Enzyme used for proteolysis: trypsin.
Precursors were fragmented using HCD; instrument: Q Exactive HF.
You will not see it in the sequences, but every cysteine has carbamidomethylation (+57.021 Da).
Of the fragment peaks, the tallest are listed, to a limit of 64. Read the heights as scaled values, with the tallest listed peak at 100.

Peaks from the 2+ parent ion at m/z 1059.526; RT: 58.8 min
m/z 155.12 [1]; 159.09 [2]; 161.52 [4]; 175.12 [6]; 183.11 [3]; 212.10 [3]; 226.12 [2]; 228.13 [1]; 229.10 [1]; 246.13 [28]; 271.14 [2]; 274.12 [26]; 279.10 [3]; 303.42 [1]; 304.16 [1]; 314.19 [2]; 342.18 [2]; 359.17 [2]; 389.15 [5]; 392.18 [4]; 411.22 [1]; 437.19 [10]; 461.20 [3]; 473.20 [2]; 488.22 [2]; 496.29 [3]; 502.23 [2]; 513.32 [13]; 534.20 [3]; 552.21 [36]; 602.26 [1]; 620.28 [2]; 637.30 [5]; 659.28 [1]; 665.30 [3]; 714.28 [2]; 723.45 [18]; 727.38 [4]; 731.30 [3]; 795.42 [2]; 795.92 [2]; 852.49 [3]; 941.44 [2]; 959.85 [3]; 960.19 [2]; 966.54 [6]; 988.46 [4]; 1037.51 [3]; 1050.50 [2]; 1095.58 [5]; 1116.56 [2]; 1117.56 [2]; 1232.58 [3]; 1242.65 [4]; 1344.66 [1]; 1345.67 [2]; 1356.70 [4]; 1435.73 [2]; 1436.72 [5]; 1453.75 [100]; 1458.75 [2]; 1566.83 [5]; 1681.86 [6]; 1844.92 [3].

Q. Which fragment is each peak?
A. [(175.12, "y1"), (513.32, "y4"), (723.45, "y6"), (852.49, "y7"), (966.54, "y8"), (1095.58, "y9"), (1242.65, "y10"), (1356.70, "y11"), (1453.75, "y12"), (727.38, "y12(2+)"), (1566.83, "y13"), (1681.86, "y14"), (1844.92, "y15"), (274.12, "b2"), (437.19, "b3"), (552.21, "b4"), (665.30, "b5"), (496.29, "y4-17"), (1435.73, "y12-18"), (1436.72, "y12-17"), (534.20, "b4-18"), (246.13, "a2"), (637.30, "a5"), (212.10, "internal-PN"), (226.12, "internal-PQ"), (279.10, "internal-YD"), (359.17, "internal-PNF"), (392.18, "internal-LYD"), (488.22, "internal-PNFE"), (602.26, "internal-PNFEN"), (731.30, "internal-PNFENE")]

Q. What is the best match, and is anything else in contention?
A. CLYDIPNFENEPLPQIR, 99%

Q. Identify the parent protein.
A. Uncharacterized protein (NITINOP_1296, A0A0S4KR89), residues 79 to 95.